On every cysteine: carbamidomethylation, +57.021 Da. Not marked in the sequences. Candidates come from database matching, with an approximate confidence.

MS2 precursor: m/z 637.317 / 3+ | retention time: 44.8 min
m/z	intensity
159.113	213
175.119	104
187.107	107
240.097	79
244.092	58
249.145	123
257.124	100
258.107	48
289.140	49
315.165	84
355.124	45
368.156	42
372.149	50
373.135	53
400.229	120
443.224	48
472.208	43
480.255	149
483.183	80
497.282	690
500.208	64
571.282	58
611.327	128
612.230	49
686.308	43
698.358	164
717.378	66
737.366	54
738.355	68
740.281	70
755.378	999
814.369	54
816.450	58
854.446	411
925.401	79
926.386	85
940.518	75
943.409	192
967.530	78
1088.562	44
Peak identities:
ion	m/z
y7	755.378
y4	497.282
y8	854.446
a2	159.113
b8	943.409
y6	698.358
y4-17	480.255
y5	611.327
y4(2+)	249.145
y3	400.229
b2	187.107
y1	175.119
internal QQ	257.124
b8-17	926.386
b3	315.165
b8-18	925.401
internal QE-18	240.097
y9	967.530
y7-17	738.355
internal QQQD	500.208
internal QD	244.092
b5	571.282
y7-18	737.366
b7	814.369
internal DQE	373.135
internal QQD	372.149
internal QE	258.107
b4	443.224
internal DQE-18	355.124
b6	686.308
Proposed sequence: SVQQQDQELVGSNPPQR [0.99]
Modified residues: none
Theoretical neutral mass: 1908.9290 Da
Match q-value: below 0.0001
Protein: A-type potassium channel modulatory protein DPP6 (Dpp6, Q80VM5)
Residues whose order the peaks leave open: S1-V2, P15-Q16

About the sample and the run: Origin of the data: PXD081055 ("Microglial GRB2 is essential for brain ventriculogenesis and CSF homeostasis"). Species sampled: Mus musculus. Recorded for this sample: material: whole brain; genotype: wild type (Grb2 fl/fl control). Cleavage enzyme: trypsin. Spectra from Q Exactive Plus, fragmentation method HCD.